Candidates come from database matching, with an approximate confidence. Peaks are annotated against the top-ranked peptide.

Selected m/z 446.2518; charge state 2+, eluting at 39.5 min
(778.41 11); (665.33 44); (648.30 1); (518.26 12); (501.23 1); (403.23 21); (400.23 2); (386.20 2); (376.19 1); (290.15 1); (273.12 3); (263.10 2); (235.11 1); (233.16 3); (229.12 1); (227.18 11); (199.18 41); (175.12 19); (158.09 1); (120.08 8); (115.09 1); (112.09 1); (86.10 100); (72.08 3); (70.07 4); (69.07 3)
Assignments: y1 +R at 175.12 | y2 +D at 290.15 | y3 +I at 403.23 | y4 +D at 518.26 | y5 +F at 665.33 | y6 +L at 778.41 | b2 +IL at 227.18 | y1-NH3 at 158.09 | y2-NH3 at 273.12 | y3-NH3 at 386.20 | y4-NH3 at 501.23 | y5-NH3 at 648.30 | a2 at 199.18 | int. DI at 229.12 | int. FD-CO at 235.11 | int. FD at 263.10 | int. LFD at 376.19 | imm L/I at 86.10 | imm R-NH3 at 112.09 | imm F at 120.08
Plausible peptides:
1. ILFDIDR [99%]
PTMs: none; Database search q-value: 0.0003; Neutral mass: 890.489 Da; Order taken from the database: none

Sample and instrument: Taxon: Burkholderia sp. H5.7(2011). Recorded for this sample: strain: SRS-46; genome: SAMN08567954; material: cells; treatment: untreated (no uranium); dose: 0 µM uranium; time: 1 day; medium: 4 M medium with 0.04% yeast extract. Protein digestion was performed with trypsin. Instrument: Q Exactive.